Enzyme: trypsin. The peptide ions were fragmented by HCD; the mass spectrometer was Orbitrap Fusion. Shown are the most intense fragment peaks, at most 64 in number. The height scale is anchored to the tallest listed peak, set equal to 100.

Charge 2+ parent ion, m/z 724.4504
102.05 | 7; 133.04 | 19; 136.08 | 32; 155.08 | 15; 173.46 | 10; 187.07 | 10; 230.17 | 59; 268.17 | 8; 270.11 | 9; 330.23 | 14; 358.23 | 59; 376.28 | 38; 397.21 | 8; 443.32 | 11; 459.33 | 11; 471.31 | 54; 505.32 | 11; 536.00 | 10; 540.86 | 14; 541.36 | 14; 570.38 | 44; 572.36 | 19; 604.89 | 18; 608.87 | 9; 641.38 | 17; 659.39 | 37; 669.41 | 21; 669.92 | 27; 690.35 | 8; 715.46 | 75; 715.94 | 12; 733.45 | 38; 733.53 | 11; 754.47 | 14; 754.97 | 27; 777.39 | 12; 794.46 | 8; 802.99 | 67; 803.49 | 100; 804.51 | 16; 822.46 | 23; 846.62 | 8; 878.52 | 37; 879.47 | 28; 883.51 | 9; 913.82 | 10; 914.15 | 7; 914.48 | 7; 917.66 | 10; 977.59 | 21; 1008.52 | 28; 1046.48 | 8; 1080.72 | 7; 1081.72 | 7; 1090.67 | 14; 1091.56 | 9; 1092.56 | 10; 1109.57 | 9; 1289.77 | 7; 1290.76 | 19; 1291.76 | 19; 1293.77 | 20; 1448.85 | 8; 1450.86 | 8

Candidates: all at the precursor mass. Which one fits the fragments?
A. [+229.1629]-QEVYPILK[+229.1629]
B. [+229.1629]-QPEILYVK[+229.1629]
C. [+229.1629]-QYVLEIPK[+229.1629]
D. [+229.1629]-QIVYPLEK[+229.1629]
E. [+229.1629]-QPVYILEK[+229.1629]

Which one? D, [+229.1629]-QIVYPLEK[+229.1629].

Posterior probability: 99%
Identified fragments: y4+ (715.46) | whole tag (230.17) | b1+ (358.23) | b2+ (471.31) | b3+ (570.38) | y1+ (376.28) | b4+ (733.45) | y5+ (878.52) | immonium Y (136.08) | y6+ (977.59) | y7+ (1090.67) | a1+ (330.23) | precursor-NH3++ (715.94) | a2+ (443.32) | y2+ (505.32) | immonium E (102.05)